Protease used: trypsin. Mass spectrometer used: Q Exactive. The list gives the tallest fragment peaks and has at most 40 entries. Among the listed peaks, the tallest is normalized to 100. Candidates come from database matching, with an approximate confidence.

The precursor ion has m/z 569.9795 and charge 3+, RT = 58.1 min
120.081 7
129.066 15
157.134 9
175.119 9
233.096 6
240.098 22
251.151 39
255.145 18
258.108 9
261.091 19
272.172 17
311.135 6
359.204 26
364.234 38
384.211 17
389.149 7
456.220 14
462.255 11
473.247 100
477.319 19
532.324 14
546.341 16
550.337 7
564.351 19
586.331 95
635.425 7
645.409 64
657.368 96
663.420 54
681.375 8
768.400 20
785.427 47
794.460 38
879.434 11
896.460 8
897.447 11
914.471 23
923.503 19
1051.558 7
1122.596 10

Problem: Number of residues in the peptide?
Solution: 15 residues in total.

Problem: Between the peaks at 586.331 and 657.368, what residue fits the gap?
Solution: The gap is 71.037, which matches alanine (A), residue mass 71.037.

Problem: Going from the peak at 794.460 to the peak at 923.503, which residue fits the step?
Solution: They sit 129.043 apart, and that matches glutamate (E) (residue mass 129.043).

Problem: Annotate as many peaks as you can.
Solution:
y1: 175.119
int(ME-CO): 233.096
int(EQ-H2O): 240.098
b2: 251.151
y2-NH3: 255.145
int(EQ): 258.108
int(ME): 261.091
y2: 272.172
y3: 359.204
b3: 364.234
y7-H2O++: 384.211
int(MEQ): 389.149
y4-NH3: 456.220
b8++: 462.255
y4: 473.247
b4: 477.319
b5-H2O: 546.341
b5: 564.351
y5: 586.331
a6: 635.425
b6-H2O: 645.409
y6: 657.368
b6: 663.420
y7-NH3: 768.400
y7: 785.427
b7: 794.460
y8-H2O: 896.460
y8-NH3: 897.447
y8: 914.471
b8: 923.503
b9: 1051.558
b10: 1122.596

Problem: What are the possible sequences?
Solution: LHILSVMEQAINSPR, 99%

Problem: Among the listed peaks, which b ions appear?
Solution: b2, b3, b4, b5, b6, b7, b8, b9 and b10.

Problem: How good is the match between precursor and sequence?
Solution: From the calculated m/z, 569.9785, an error of +1.7 ppm follows.

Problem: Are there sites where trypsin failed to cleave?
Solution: Zero.